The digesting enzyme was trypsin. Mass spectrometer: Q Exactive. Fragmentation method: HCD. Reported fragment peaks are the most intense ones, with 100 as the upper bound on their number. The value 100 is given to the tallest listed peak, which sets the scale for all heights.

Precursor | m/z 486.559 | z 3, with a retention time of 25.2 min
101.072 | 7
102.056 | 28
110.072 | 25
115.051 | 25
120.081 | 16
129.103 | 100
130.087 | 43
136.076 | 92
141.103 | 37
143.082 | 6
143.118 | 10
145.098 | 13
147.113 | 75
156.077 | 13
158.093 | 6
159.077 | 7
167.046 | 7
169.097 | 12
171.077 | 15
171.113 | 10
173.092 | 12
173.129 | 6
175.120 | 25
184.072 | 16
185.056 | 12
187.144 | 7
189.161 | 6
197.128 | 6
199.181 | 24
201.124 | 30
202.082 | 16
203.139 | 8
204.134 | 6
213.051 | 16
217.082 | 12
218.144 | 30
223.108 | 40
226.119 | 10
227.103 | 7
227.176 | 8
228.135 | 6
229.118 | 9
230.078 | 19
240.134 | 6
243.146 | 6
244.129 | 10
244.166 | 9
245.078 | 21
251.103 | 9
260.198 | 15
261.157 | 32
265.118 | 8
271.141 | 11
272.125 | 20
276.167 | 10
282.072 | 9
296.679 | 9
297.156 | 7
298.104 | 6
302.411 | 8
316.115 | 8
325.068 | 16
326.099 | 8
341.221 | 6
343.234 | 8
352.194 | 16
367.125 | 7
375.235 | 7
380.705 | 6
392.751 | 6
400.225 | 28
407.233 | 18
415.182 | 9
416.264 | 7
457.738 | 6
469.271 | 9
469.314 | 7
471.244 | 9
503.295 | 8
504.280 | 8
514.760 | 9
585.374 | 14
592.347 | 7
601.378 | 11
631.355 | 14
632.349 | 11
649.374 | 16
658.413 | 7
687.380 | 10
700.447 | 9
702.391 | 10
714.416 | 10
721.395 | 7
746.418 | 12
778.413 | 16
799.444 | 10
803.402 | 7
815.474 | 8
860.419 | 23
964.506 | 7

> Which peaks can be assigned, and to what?
m/z 147.11: y1
m/z 260.20: y2
m/z 407.23: y3
m/z 649.37: y4
m/z 778.41: y5
m/z 471.24: y6²⁺
m/z 514.76: y7²⁺
m/z 230.08: b2
m/z 129.10: y1-H2O
m/z 130.09: y1-NH3
m/z 343.23: y3-CH4SO
m/z 585.37: y4-CH4SO
m/z 632.35: y4-NH3
m/z 714.42: y5-CH4SO
m/z 380.71: y5-H2O²⁺
m/z 213.05: b2-NH3
m/z 202.08: a2
m/z 298.10: int DEA-H2O
m/z 316.12: int DEA
m/z 102.06: immonium E
m/z 136.08: immonium Y

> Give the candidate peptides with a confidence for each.
NDEASYEK(+114.04)M(+15.99)LK
Conf.: confident

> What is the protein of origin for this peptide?
Enhancer of polycomb homolog 1 (EPC1, Q9H2F5), residues 226 to 236 (not unique: other genes encoding it, 1).